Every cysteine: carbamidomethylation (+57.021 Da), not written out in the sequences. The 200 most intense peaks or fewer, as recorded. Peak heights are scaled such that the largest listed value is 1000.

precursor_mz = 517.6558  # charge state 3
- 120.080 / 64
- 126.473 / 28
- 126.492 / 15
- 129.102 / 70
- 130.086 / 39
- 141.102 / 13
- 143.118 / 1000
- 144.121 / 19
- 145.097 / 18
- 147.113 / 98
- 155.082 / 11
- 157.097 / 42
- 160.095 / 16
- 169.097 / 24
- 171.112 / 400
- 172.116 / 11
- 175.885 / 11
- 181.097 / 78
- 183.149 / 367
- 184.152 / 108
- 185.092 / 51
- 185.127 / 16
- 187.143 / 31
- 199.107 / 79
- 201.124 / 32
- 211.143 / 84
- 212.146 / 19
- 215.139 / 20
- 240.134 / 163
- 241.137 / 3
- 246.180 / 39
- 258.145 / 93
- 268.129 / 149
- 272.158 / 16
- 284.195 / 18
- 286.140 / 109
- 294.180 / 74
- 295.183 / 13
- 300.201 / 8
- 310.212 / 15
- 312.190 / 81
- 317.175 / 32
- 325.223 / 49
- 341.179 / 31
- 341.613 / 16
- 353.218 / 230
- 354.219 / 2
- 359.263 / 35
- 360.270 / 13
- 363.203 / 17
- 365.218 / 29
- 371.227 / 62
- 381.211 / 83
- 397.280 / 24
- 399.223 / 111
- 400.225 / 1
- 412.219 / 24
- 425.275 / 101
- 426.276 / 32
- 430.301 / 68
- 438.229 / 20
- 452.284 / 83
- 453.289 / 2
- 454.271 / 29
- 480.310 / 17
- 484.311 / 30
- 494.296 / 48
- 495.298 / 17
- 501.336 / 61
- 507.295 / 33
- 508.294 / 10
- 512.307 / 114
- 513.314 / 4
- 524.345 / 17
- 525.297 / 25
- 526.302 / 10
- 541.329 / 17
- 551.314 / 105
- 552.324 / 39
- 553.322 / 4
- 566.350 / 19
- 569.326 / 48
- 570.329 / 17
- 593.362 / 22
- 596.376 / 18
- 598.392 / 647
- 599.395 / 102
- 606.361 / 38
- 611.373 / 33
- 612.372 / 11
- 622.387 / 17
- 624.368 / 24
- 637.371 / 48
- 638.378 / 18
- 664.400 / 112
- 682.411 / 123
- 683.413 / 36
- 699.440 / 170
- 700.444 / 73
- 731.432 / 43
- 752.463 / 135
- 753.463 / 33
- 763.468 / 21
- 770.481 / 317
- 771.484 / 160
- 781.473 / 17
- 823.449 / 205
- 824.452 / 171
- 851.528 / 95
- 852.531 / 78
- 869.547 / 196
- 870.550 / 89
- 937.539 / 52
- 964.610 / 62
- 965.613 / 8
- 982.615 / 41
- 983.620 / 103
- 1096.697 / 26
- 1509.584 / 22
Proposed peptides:
* GISPTILVATPAALVK, almost certain, 99%
Modifications: none | Monoisotopic mass: 1549.9443 Da | Share of listed intensity explained: 73% | Cleavages seen: 12 of 15 | Protein: AMP-dependent synthetase/ligase domain-containing protein (SMACR_03238, A0A8S8ZUA7) | Position in protein: 356-371 | Species: Sordaria macrospora | Observed mass: 1549.946 Da | Order not shown by the fragments: G1-I2, P4-I6
Fragment matches:
  147.113 y1 +K
  246.180 y2 +V
  359.263 y3 +L
  430.301 y4 +A
  501.336 y5 +A
  598.392 y6 +P
  699.440 y7 +T
  770.481 y8 +A
  869.547 y9 +V
  982.615 y10 +L
  171.112 b2 +GI
  258.145 b3 +S
  569.326 b6 +PTI
  682.411 b7 +L
  781.473 b8 +V
  129.102 y1-H2O
  130.086 y1-NH3
  484.311 y5-NH3
  752.463 y8-H2O
  851.528 y9-H2O
  964.610 y10-H2O
  240.134 b3-H2O
  438.229 b5-H2O
  551.314 b6-H2O
  664.400 b7-H2O
  763.468 b8-H2O
  143.118 a2
  541.329 a6
  141.102 internal PA-CO
  157.097 internal SP-CO
  169.097 internal PA
  181.097 internal PT-H2O
  185.092 internal SP
  185.127 internal AL
  187.143 internal TI-CO
  199.107 internal PT
  201.124 internal IS
  215.139 internal TI
  268.129 internal SPT-H2O
  272.158 internal VAT
  284.195 internal LVA
  286.140 internal SPT
  294.180 internal PTI-H2O
  312.190 internal PTI
  341.179 internal ATPA
  353.218 internal PAAL
  397.280 internal ILVA
  399.223 internal ISPT
  425.275 internal PTIL
  452.284 internal PAALV
  524.345 internal PTILV
  144.121 a2 isotope
  172.116 b2 isotope
  241.137 b3-H2O isotope
  295.183 internal PTI-H2O isotope
  354.219 internal PAAL isotope
  400.225 internal ISPT isotope
  426.276 internal PTIL isotope
  453.289 internal PAALV isotope
  570.329 b6 isotope
  599.395 y6 isotope
  683.413 b7 isotope
  700.444 y7 isotope
  753.463 y8-H2O isotope
  771.484 y8 isotope
  852.531 y9-H2O isotope
  870.550 y9 isotope
  965.613 y10-H2O isotope

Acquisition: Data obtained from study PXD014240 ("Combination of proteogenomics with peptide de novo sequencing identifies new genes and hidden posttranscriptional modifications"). Taxonomy: Sordaria macrospora. Sample details: strain: R19027 (wild type); genotype: wild type; genome: PRJNA391581; material: mycelium; time: 7 days; medium: BMM liquid medium; method: trypsin digestion, pH 8. Proteolysis: trypsin.